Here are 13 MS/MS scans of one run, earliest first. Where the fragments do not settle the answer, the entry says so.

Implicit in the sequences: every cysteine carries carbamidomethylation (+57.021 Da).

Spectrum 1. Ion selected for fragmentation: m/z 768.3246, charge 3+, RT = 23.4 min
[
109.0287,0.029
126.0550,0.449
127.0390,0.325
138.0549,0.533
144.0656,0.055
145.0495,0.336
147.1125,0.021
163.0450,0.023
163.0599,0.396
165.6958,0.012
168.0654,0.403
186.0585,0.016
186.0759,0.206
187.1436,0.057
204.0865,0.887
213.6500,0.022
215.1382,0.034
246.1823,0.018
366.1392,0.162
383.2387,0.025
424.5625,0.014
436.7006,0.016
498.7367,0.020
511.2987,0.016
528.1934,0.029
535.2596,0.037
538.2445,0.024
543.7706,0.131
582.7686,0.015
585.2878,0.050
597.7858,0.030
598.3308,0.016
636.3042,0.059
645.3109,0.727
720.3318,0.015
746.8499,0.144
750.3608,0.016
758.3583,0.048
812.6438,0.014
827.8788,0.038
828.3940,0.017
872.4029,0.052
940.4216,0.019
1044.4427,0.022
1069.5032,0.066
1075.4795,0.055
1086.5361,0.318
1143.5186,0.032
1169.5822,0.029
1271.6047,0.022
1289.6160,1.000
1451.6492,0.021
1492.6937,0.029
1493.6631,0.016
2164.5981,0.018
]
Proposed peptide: TLN[Glycan:HexNAc2Hex5]CSGAHVK, 0.90
Formula: C90H151N17O50S; Protein's organism: Mus musculus; Observed mass: 2301.952 Da; Order not fixed by the main ion series: T1-L2, G6-A7
Annotation:
1289.6160  Y1
204.0865  HexNAc oxonium
645.3109  Y1++
138.0549  HexNAc fragment oxonium
168.0654  HexNAc-2H2O oxonium
1086.5361  Y0
186.0759  HexNAc-H2O oxonium
366.1392  HexHexNAc oxonium
746.8499  Y2++
543.7706  Y0++
187.1436  a2
144.0656  HexNAc fragment oxonium
872.4029  y8
758.3583  y7
827.8788  Y3++
215.1382  b2
528.1934  Hex2HexNAc oxonium
1492.6937  Y2
383.2387  y3
147.1125  y1
940.4216  b9
246.1823  y2
436.7006  y8++
598.3308  y6
511.2987  y5

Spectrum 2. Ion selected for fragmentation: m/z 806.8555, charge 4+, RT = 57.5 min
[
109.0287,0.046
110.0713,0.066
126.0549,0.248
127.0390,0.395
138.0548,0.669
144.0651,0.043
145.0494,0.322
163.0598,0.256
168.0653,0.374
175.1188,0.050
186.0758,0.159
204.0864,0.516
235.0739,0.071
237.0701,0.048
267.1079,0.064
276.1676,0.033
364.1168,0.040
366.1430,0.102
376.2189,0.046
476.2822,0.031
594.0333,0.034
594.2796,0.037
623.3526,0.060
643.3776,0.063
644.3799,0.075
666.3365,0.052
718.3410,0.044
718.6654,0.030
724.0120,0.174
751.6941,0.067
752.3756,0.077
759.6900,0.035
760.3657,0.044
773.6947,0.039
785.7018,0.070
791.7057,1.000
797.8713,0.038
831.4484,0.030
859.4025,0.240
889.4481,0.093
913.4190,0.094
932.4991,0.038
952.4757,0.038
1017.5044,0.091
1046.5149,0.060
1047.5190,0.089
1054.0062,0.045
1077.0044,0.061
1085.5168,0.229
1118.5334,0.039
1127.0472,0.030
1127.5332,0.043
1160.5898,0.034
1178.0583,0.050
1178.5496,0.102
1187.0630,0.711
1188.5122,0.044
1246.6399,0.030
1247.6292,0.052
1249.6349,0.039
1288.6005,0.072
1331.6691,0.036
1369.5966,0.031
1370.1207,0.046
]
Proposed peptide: HEN[Glycan:HexNAc2Hex4]NTKDNSIQHEFSLTR, 0.90
Formula: C130H206N32O63; Protein's organism: Mus musculus; Observed mass: 3223.393 Da; Order not fixed by the main ion series: H1-E2, N3-D7, N8-I10, H12-E13, S15-L16
Annotation:
791.7057  Y1+++
1187.0630  Y1++
138.0548  HexNAc fragment oxonium
204.0864  HexNAc oxonium
168.0653  HexNAc-2H2O oxonium
859.4025  Y2+++
1085.5168  Y0++
724.0120  Y0+++
186.0758  HexNAc-H2O oxonium
366.1430  HexHexNAc oxonium
913.4190  Y3+++
889.4481  y7
1017.5044  y8
1288.6005  Y2++
110.0713  imm H
267.1079  b2
623.3526  y5
666.3365  y11++
175.1188  y1
144.0651  HexNAc fragment oxonium
952.4757  y16++
594.2796  Y1++++ isotope
1331.6691  y11
594.0333  Y1++++
276.1676  y2
476.2822  y4
1369.5966  Y3++

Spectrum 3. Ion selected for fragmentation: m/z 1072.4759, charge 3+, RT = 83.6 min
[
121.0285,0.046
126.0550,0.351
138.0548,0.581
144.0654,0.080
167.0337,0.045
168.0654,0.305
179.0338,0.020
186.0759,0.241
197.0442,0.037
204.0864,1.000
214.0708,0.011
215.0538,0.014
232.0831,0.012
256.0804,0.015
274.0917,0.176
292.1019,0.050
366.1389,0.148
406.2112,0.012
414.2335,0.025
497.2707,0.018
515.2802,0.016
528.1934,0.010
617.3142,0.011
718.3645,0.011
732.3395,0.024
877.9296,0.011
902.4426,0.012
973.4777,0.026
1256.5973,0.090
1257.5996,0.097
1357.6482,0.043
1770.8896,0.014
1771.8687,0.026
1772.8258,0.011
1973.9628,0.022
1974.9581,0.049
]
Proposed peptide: no reliable match
Observed mass: 3214.406 Da

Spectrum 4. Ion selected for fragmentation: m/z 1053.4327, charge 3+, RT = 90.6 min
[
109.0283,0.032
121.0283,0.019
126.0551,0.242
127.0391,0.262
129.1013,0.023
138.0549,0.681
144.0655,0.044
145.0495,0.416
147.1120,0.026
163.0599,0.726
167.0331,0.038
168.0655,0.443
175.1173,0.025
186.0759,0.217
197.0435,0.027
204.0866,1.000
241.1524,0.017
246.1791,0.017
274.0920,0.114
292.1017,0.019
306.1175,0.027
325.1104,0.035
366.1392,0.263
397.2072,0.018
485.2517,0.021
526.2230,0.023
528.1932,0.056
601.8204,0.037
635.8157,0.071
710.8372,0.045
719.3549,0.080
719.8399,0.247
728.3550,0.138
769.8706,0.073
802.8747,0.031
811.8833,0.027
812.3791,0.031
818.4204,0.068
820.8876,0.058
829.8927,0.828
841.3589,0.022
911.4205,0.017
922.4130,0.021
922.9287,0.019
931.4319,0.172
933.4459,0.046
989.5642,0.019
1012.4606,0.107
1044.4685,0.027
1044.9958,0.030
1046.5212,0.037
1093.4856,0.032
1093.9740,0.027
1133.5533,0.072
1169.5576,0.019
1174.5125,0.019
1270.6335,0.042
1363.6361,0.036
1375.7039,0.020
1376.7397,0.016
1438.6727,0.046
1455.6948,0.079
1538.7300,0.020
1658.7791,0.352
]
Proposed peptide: ANHSLDVSFYFR carrying about 1703 Da of N-glycan of unsettled composition, 0.90
Observed mass: 3157.276 Da
Annotation:
204.0866  HexNAc oxonium
829.8927  Y1++
138.0549  HexNAc fragment oxonium
168.0655  HexNAc-2H2O oxonium
1658.7791  Y1
366.1392  HexHexNAc oxonium
186.0759  HexNAc-H2O oxonium
931.4319  Y2++
728.3550  Y0++
1012.4606  Y3++
719.3549  y5
1455.6948  Y0
1133.5533  y9
635.8157  y10++
818.4204  y6
528.1932  Hex2HexNAc oxonium
933.4459  y7
144.0655  HexNAc fragment oxonium
1270.6335  y10
1046.5212  y8
1093.4856  Y4++
306.1175  b3-NH3
175.1173  y1
485.2517  y3
1174.5125  Y5++

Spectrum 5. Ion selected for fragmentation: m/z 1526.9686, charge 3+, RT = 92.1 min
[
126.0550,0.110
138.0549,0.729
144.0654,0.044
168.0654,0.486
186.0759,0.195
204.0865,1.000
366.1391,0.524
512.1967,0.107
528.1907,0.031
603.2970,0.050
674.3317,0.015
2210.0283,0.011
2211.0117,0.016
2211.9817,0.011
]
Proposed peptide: no reliable match
Observed mass: 4577.884 Da

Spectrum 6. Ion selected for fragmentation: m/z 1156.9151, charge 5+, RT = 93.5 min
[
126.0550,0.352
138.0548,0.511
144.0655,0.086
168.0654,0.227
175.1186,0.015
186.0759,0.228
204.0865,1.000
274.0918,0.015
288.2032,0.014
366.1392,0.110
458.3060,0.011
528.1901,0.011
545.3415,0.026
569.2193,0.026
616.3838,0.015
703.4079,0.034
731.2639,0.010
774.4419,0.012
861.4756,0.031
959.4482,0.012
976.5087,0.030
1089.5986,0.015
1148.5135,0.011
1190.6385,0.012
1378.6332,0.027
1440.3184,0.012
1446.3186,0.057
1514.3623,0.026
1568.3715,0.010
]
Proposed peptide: no confident match
Observed mass: 5779.539 Da

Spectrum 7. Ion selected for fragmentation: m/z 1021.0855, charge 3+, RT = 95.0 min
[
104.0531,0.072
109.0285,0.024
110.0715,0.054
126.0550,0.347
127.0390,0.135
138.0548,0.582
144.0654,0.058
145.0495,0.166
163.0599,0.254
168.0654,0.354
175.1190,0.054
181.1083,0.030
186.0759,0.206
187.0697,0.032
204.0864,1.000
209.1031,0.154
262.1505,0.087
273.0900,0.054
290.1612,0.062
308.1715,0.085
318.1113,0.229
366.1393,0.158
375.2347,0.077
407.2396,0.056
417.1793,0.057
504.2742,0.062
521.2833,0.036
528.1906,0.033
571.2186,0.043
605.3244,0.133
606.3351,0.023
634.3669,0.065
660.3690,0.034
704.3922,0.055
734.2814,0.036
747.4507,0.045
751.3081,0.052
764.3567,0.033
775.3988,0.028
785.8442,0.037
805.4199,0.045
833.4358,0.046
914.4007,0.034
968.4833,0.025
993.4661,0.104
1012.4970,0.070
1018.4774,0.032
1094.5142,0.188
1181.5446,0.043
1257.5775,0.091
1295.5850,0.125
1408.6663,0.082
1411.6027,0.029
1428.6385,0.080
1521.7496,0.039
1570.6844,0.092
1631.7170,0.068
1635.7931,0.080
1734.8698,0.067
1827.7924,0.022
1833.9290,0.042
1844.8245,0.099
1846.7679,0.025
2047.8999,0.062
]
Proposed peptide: DAMVGN[Glycan:HexNAc2Hex5]YTCEVTELSR, 0.90
Formula: C121H197N23O64S2; Protein's organism: Mus musculus; Observed mass: 3060.235 Da; Order not fixed by the main ion series: D1-A2, G5-N6
Annotation:
204.0864  HexNAc oxonium
138.0548  HexNAc fragment oxonium
168.0654  HexNAc-2H2O oxonium
318.1113  b3
186.0759  HexNAc-H2O oxonium
1094.5142  y9
366.1393  HexHexNAc oxonium
605.3244  y5
993.4661  y8
1844.8245  Y0
1257.5775  y10
262.1505  y2
1428.6385  y12
375.2347  y3
104.0531  imm M
2047.8999  Y1
504.2742  y4
144.0654  HexNAc fragment oxonium
417.1793  b4
704.3922  y6
175.1190  y1
751.3081  b7
833.4358  y7
571.2186  b6-NH3
734.2814  b7-NH3
528.1906  Hex2HexNAc oxonium
764.3567  y13++
187.0697  b2
1411.6027  y12-NH3

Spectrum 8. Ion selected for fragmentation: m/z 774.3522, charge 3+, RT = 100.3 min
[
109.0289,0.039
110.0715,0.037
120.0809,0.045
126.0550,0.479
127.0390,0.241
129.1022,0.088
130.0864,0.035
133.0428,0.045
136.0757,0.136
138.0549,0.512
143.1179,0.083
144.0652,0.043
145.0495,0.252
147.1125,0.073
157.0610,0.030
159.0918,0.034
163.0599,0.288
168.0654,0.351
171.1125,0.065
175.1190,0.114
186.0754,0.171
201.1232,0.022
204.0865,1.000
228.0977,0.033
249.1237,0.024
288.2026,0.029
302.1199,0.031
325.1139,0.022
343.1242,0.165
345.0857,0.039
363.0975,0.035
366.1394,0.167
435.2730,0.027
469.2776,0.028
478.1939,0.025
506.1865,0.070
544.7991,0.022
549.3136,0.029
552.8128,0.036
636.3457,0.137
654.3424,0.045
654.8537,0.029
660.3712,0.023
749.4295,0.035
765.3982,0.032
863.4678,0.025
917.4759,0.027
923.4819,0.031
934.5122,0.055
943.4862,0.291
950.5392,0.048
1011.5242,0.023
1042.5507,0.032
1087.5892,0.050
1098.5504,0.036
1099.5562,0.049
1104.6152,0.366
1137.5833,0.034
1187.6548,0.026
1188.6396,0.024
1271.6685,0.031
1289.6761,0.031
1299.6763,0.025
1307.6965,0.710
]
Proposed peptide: GIAN[Glycan:HexNAc2Hex5]LSNFIR, 0.90
Formula: C95H157N17O49; Observed mass: 2320.035 Da; Order not fixed by the main ion series: G1-I2
Annotation:
204.0865  HexNAc oxonium
1307.6965  Y1
138.0549  HexNAc fragment oxonium
1104.6152  Y0
168.0654  HexNAc-2H2O oxonium
186.0754  HexNAc-H2O oxonium
366.1394  HexHexNAc oxonium
636.3457  y5
175.1190  y1
143.1179  a2
171.1125  b2
934.5122  y8
120.0809  imm F
144.0652  HexNAc fragment oxonium
552.8128  Y0++
749.4295  y6
288.2026  y2
549.3136  y4
469.2776  b5
435.2730  y3
917.4759  y8-NH3
863.4678  y7
201.1232  internal LS

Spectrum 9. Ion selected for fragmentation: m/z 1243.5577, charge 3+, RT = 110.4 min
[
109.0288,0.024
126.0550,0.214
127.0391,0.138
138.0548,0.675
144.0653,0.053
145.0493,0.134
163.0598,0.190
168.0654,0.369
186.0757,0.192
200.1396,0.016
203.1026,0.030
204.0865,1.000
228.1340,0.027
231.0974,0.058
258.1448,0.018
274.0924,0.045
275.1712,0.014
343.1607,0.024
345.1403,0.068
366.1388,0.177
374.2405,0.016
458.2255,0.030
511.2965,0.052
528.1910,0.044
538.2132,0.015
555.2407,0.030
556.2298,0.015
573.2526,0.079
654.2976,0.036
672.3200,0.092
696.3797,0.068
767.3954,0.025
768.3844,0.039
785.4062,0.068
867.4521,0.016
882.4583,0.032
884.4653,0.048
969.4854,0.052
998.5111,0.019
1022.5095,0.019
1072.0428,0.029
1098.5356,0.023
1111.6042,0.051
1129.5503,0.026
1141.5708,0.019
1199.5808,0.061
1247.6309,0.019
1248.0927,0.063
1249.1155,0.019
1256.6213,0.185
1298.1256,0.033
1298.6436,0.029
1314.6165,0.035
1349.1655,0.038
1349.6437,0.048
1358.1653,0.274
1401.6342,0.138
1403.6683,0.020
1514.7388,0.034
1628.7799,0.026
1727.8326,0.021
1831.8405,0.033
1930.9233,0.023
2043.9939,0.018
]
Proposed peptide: TENLDVIVN[Glycan:HexNAc2Hex5]ISDTESWGQHVQK, 0.90
Formula: C154H246N32O74; Protein's organism: Mus musculus; Observed mass: 3727.651 Da; Order not fixed by the main ion series: T1-E2, G17-Q18, Q21-K22
Annotation:
204.0865  HexNAc oxonium
138.0548  HexNAc fragment oxonium
168.0654  HexNAc-2H2O oxonium
1358.1653  Y1++
186.0757  HexNAc-H2O oxonium
1256.6213  Y0++
366.1388  HexHexNAc oxonium
1401.6342  y12
672.3200  b6
573.2526  b5
785.4062  b7
345.1403  b3
696.3797  y6
1199.5808  y10
231.0974  b2
144.0653  HexNAc fragment oxonium
969.4854  y8
511.2965  y4
1111.6042  b10
884.4653  b8
528.1910  Hex2HexNAc oxonium
768.3844  b7-NH3
1314.6165  y11
1514.7388  y13
882.4583  y7
203.1026  a2
458.2255  b4
555.2407  b5-H2O
228.1340  internal NL
1628.7799  y14
767.3954  b7-H2O
343.1607  internal NLD
1098.5356  y9
1727.8326  y15
998.5111  b9
1141.5708  y20++
258.1448  y2-NH3
200.1396  internal NL-CO
374.2405  y3
867.4521  b8-NH3
556.2298  b5-NH3
275.1712  y2

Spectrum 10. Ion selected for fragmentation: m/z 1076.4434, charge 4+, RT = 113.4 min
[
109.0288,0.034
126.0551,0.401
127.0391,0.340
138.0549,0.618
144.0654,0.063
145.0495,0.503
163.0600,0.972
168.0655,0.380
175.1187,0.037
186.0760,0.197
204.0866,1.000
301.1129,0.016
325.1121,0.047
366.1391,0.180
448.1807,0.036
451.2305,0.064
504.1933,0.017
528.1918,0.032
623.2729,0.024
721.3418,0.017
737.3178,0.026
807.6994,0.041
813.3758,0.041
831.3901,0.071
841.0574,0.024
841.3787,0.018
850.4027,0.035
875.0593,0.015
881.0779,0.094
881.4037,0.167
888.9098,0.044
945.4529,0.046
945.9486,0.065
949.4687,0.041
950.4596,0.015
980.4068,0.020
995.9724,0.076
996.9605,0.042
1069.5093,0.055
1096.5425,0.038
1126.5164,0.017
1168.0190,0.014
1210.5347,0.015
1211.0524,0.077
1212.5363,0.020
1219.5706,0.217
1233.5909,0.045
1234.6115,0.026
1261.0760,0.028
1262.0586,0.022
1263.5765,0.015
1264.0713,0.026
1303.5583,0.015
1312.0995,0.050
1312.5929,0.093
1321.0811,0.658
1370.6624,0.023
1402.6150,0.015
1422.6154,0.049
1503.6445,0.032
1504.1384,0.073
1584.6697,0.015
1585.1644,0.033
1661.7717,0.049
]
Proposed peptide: DAN[Glycan:HexNAc2Hex9]FTLDGYAHHFVLNGDFER, 0.90
Formula: C180H268N32O89; Protein's organism: Mus musculus; Observed mass: 4301.744 Da; Order not fixed by the main ion series: D1-A2, G8-Y9, G17-D18, F19-E20
Annotation:
204.0866  HexNAc oxonium
1321.0811  Y1++
138.0549  HexNAc fragment oxonium
168.0655  HexNAc-2H2O oxonium
1219.5706  Y0++
186.0760  HexNAc-H2O oxonium
366.1391  HexHexNAc oxonium
881.0779  Y1+++
995.9724  y17++
1504.1384  Y3++ isotope
831.3901  y14++
945.9486  y16++ isotope
451.2305  y3
144.0654  HexNAc fragment oxonium
1069.5093  y18++
1422.6154  Y2++
1661.7717  y14
945.4529  y16++
1233.5909  y10
888.9098  y15++
813.3758  Y0+++
949.4687  y8
1096.5425  y9
175.1187  y1
448.1807  b4
850.4027  y7
1585.1644  Y4++ isotope
528.1918  Hex2HexNAc oxonium
1503.6445  Y3++
737.3178  y6
623.2729  y5
1370.6624  y11
980.4068  b9-NH3
721.3418  y12++
1126.5164  y19++
301.1129  b3
1584.6697  Y4++

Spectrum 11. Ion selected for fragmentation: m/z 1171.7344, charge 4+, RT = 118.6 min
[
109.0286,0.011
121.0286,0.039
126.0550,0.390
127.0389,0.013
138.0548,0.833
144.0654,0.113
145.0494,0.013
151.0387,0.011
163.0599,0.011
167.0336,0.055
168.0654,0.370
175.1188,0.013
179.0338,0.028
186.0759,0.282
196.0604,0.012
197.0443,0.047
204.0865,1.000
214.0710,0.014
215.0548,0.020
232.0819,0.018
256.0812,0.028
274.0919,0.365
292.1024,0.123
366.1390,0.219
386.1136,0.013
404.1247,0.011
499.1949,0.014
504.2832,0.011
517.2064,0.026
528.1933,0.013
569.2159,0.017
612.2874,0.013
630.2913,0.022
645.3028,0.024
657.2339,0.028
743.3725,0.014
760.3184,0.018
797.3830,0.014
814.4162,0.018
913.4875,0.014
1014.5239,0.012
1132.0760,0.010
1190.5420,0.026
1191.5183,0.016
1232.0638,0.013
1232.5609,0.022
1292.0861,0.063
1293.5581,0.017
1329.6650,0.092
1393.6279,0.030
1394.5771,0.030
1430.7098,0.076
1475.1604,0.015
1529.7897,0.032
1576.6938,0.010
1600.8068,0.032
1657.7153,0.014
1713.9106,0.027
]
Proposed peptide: FKLDWLGNCSGLNDDSYGYR carrying about 2304 Da of N-glycan of unsettled composition, 0.90
Observed mass: 4682.908 Da
Annotation:
204.0865  HexNAc oxonium
138.0548  HexNAc fragment oxonium
168.0654  HexNAc-2H2O oxonium
274.0919  NeuAc-H2O oxonium
186.0759  HexNAc-H2O oxonium
366.1390  HexHexNAc oxonium
292.1024  NeuAc oxonium
144.0654  HexNAc fragment oxonium
1292.0861  Y1++
1393.6279  Y2++
657.2339  HexHexNAcNeuAc oxonium
1190.5420  Y0++
645.3028  y5
760.3184  y6
175.1188  y1
528.1933  Hex2HexNAc oxonium
504.2832  b4

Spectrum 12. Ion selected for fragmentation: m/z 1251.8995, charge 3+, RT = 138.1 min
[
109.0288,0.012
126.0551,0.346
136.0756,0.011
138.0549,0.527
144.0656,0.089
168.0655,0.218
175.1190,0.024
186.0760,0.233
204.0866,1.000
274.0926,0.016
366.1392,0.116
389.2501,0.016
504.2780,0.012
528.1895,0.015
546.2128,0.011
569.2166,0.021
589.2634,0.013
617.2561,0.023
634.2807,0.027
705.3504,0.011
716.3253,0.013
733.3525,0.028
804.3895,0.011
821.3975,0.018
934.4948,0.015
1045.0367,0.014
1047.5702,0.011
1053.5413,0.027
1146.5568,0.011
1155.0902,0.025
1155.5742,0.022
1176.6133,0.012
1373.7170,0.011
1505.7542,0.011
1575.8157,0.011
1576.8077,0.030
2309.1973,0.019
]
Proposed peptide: not identified
Observed mass: 3752.677 Da

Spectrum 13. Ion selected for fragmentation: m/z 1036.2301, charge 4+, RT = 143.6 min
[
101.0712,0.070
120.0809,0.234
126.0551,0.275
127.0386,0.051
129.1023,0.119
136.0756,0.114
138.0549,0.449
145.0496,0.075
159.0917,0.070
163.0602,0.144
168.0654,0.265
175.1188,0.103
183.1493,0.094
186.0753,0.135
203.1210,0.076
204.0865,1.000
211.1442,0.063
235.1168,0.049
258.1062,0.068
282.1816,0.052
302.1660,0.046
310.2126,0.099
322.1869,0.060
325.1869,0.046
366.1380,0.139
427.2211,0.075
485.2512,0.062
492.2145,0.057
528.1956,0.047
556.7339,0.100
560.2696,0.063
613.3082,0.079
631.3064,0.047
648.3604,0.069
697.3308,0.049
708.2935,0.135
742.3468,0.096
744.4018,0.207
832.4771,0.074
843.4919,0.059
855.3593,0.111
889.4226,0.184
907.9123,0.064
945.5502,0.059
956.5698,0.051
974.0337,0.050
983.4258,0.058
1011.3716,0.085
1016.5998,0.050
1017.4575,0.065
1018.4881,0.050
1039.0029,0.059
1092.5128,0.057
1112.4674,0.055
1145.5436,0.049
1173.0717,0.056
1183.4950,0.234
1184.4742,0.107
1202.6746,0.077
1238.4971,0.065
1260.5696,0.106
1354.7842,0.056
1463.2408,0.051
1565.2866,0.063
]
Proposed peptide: unidentified
Observed mass: 4140.891 Da

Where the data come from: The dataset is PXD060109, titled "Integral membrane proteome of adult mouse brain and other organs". Taxonomy: Mus musculus. Sample conditions: genotype: wild type; material: forebrain; extract: integral membrane fraction (carbonate-extracted); time: adult. Proteins were cut into peptides with trypsin.